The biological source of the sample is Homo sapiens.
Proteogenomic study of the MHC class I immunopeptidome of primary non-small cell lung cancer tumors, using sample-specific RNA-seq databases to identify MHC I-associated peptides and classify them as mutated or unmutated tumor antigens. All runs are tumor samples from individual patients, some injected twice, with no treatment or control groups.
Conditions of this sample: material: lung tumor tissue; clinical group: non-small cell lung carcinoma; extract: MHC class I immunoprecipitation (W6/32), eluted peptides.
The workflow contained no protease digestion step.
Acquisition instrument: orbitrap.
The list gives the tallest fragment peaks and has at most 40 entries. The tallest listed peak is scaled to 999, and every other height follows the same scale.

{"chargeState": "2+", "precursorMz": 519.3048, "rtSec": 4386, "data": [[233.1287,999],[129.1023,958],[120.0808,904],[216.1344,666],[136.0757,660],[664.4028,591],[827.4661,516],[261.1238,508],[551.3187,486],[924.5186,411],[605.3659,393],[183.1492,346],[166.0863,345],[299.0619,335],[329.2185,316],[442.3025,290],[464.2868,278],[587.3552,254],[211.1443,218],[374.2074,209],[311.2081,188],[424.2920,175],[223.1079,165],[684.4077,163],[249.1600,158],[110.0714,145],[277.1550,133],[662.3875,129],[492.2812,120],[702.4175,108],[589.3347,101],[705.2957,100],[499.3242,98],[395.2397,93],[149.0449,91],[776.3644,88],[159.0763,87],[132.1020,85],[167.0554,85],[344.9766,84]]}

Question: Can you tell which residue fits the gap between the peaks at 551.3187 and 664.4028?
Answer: Gap: 113.0841 | Match: leucine or isoleucine (L/I) | Residue mass: 113.0841

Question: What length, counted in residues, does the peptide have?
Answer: 9 amino acid residues.

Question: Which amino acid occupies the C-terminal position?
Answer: F, that is, phenylalanine.

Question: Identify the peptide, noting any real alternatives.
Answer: LPYLSKLGF
Probability correct: 0.99

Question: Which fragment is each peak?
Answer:
F immonium: 120.0808
Y immonium: 136.0757
y1: 166.0863
a2: 183.1492
b2: 211.1443
int(SK): 216.1344
y2: 223.1079
int(PY-CO): 233.1287
int(YL-CO): 249.1600
int(PY): 261.1238
int(YL): 277.1550
int(LSK-H2O): 311.2081
int(LSK): 329.2185
b3: 374.2074
int(LSKL): 442.3025
y4: 464.2868
int(YLSK): 492.2812
y5: 551.3187
int(PYLSK): 589.3347
y6: 664.4028
b6-H2O: 684.4077
b6: 702.4175
y7: 827.4661
y8: 924.5186